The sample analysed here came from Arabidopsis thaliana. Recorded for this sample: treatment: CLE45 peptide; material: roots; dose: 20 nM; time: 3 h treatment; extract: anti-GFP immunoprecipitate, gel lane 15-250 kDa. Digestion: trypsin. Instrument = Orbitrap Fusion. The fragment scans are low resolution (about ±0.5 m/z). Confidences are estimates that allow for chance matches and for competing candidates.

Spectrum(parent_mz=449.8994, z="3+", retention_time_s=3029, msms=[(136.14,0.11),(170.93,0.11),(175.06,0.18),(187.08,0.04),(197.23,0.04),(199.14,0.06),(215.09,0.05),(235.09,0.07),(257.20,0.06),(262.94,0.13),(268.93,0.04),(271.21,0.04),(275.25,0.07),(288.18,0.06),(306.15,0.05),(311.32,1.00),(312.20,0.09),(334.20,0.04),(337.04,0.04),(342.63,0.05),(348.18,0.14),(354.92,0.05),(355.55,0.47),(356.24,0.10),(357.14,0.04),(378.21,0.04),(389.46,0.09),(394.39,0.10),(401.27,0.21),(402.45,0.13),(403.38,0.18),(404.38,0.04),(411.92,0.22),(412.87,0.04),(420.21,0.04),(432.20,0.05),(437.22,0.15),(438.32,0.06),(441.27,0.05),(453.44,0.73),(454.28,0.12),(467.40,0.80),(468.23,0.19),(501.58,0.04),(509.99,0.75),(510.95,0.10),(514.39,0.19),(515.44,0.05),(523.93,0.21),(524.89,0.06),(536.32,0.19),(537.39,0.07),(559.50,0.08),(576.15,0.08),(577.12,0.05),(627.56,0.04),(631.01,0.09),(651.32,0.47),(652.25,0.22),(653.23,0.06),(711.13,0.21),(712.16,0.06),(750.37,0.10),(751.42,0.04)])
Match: M[+15.9949]FASGQALGGHKK (confidence 0.45) or DM[+15.9949]AEEELIILR (confidence 0.10)
Neutral mass: 1346.676 Da
Peak labels, taking the likeliest candidate: 355.55 y7++ or b7++ | 411.92 y3 or b8++ | 509.99 b5 | 510.95 b5 M+1